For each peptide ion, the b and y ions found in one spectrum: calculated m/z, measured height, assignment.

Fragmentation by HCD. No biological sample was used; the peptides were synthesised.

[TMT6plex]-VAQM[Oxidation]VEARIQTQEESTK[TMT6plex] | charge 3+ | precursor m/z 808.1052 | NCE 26
329.239:62.0% = b1
376.276:42.0% = y1
400.276:37.0% = b2
477.323:17.0% = y2
528.334:31.0% = b3
564.355:35.0% = y3
565.813:5.0% = b8++
675.370:13.0% = b4
686.384:2.0% = b10++
693.398:28.0% = y4
724.899:6.0% = y10++
736.908:1.0% = b11++
760.418:100.0% = y11++
774.438:8.0% = b5
822.441:24.0% = y5
824.939:8.0% = y12++
865.459:8.0% = b13++
874.473:18.0% = y13++
903.481:18.0% = b6
929.980:5.0% = b14++
947.991:4.0% = y14++
950.499:16.0% = y6
973.496:6.0% = b15++
974.518:5.0% = b7
1012.020:3.0% = y15++
1024.020:3.0% = b16++
1047.539:13.0% = y16++
1051.547:22.0% = y7
1179.605:10.0% = y8
1292.690:11.0% = y9

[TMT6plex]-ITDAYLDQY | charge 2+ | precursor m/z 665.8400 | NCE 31
182.081:6.0% = y1
310.140:4.0% = y2
343.254:4.0% = b1
444.302:2.0% = b2
559.329:20.0% = b3
630.366:56.0% = b4
793.429:100.0% = b5
906.513:26.0% = b6
1021.540:33.0% = b7
1149.599:3.0% = b8

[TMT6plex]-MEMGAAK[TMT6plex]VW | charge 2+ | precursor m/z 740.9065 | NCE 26
361.211:15.0% = b1
490.253:21.0% = b2
589.327:42.0% = b7++
621.294:14.0% = b3
638.862:100.0% = b8++
661.423:6.0% = y3
678.315:6.0% = b4
749.352:8.0% = b5
803.498:4.0% = y5
820.389:8.0% = b6
860.519:17.0% = y6
991.560:19.0% = y7
1120.602:18.0% = y8